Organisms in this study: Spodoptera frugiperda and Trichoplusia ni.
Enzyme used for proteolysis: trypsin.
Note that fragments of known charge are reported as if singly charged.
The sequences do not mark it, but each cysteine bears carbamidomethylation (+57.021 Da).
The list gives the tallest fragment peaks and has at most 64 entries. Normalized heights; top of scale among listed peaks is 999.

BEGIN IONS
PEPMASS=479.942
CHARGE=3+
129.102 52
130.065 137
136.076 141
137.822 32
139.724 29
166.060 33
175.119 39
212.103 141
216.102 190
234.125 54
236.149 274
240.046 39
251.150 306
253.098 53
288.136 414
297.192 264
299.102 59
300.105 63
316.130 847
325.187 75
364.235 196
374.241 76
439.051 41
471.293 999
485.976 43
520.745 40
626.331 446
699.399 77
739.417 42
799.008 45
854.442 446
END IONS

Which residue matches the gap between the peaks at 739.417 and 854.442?
The gap equals 115.025 and corresponds to aspartate (D), which has a residue mass of 115.027.

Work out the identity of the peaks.
ion	m/z
y4	374.241
y5 +P	471.293
y5^2	236.149
y7 +DI	699.399
b2 +LH	251.150
b3 +L	364.235
b5 +FD	626.331
b6 +I	739.417
b7 +D	854.442
y1-18	129.102
int. PGG	212.103
int. IPGG	325.187

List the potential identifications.
LHLFDIDIPGGIK (99%)